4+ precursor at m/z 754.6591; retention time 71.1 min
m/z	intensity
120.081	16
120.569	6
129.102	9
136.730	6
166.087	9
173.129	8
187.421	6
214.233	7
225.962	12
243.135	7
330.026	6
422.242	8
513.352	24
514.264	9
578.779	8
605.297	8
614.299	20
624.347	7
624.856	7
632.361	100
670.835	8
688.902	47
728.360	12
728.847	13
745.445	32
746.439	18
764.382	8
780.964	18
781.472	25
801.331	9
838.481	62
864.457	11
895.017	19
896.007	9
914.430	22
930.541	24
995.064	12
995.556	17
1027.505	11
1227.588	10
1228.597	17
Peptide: KDGN(-nh3)GSGTTLLEALDAILPPSRPTDKPLR, very low, 35%
Observed mass: 3014.607 Da
Peak annotations:
120.081	16	?
120.569	6	?
129.102	9	?
136.730	6	?
166.087	9	?
173.129	8	?
187.421	6	?
214.233	7	?
225.962	12	?
243.135	7	LE internal
330.026	6	?
422.242	8	?
513.352	24	y4
514.264	9	b11^2
578.779	8	b12^2
605.297	8	b13-H2O^2
614.299	20	b13^2
624.347	7	?
624.856	7	?
632.361	100	y11^2
670.835	8	b14^2
688.902	47	y12^2
728.360	12	b15^2
728.847	13	?
745.445	32	y13^2
746.439	18	?
764.382	8	?
780.964	18	y14^2
781.472	25	y14^2 M+1
801.331	9	b9
838.481	62	y15^2
864.457	11	?
895.017	19	y16^2
896.007	9	?
914.430	22	b10
930.541	24	y17^2
995.064	12	y18^2
995.556	17	?
1027.505	11	b11
1227.588	10	b13
1228.597	17	?

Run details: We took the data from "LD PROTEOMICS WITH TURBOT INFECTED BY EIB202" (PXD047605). The sample was taken from Scophthalmus maximus. Recorded for this sample: material: liver lipid droplets; time: 48 hours post-injection; treatment: PBS injection (control). Protease used: trypsin. MS instrument: Q Exactive HF | fragmentation: HCD.